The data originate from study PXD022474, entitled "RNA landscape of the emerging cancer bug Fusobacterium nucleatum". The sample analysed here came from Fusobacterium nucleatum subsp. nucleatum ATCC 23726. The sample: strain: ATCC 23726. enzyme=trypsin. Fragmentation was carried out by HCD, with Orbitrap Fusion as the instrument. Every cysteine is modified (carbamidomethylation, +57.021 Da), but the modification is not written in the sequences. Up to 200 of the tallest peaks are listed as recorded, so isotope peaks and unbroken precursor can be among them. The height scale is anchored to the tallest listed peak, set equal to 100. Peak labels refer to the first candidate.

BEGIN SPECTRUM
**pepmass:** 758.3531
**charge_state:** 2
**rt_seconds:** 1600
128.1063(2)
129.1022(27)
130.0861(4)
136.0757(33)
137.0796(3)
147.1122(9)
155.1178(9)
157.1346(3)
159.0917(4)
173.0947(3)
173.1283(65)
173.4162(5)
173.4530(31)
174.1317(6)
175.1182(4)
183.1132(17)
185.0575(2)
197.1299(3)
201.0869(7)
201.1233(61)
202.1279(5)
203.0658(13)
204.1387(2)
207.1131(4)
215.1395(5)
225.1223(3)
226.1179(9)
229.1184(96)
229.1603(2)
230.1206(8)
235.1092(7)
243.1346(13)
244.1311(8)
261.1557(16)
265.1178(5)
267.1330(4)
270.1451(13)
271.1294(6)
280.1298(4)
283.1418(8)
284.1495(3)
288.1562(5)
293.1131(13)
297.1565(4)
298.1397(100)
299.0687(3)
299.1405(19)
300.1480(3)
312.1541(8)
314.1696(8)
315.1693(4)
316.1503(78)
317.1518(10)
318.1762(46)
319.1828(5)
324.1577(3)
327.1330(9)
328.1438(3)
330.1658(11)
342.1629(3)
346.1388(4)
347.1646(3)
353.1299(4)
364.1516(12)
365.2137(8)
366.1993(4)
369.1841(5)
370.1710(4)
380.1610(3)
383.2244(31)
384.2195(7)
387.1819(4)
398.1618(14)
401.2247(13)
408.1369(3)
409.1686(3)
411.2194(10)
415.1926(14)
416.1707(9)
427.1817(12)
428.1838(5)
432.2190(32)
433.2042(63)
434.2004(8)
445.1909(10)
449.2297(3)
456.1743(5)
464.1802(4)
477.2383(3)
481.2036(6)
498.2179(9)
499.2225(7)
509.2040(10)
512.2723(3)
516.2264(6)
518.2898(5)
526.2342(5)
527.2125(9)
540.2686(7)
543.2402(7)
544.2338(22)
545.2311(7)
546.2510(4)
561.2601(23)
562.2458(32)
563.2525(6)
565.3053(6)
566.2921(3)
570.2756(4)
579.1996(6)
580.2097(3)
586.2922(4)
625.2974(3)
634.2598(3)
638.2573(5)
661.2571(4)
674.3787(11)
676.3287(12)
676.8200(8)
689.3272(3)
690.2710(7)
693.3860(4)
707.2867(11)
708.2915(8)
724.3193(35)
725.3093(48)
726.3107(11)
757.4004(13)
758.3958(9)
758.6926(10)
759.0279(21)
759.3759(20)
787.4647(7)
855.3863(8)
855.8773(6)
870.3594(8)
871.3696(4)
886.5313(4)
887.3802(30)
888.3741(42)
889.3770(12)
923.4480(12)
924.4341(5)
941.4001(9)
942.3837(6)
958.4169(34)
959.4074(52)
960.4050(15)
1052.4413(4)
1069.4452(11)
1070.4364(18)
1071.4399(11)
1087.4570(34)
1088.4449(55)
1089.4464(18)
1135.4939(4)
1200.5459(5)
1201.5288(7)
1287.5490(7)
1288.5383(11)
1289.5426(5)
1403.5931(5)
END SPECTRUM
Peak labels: y1 +K = 147.1122, y2 +N = 261.1557, y3 +G = 318.1762, y4 +N = 432.2190, y5 +E = 561.2601, y6 +Y = 724.3193, y7 +Y = 887.3802, y8 +A = 958.4169, y9 +E = 1087.4570, y9²⁺ = 544.2338, y10 +I = 1200.5459, b2 +LD = 229.1184, b3 +S = 316.1503, y1-H2O = 129.1022, y1-NH3 = 130.0861, y2-NH3 = 244.1311, y4-NH3 = 415.1926, y5-H2O = 543.2402, y6-NH3 = 707.2867, y7-NH3 = 870.3594, y8-NH3 = 941.4001, y9-H2O = 1069.4452, y9-NH3 = 1070.4364, b3-H2O = 298.1397, b4-H2O = 411.2194, b5-H2O = 540.2686, a2 = 201.1233, a3 = 288.1562, internal EA = 201.0869, internal DS = 203.0658, internal IE-CO = 215.1395, internal IE-H2O = 225.1223, internal IE = 243.1346, internal YE-CO = 265.1178, internal YE = 293.1131, internal SIE-H2O = 312.1541, internal IEA = 314.1696, internal YY = 327.1330, internal SIE = 330.1658, internal EAY-H2O = 346.1388, internal EAY = 364.1516, internal DSIE = 445.1909, internal YYE = 456.1743, internal EAYY = 527.2125, Y immonium = 136.0757, Y immonium 13C = 137.0796, a2 13C = 202.1279, b2 13C = 230.1206, b3-H2O 13C = 299.1405, b3 13C = 317.1518, y3 13C = 319.1828, y6-NH3 13C = 708.2915, y7-NH3 13C = 871.3696, y9-NH3 13C = 1071.4399
First choice: LDSIEAYYENGNK [near certain]
Mods: none; Chemical formula: C66H98N16O25; Precursor error: +1.8 ppm; Bond coverage: 11 of 12; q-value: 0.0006; Protein: MORN repeat protein (HMPREF0397_0213, D5RAH8); Protein's organism: Fusobacterium nucleatum; Observed mass: 1514.692 Da; Residues the ladder does not order: L1-D2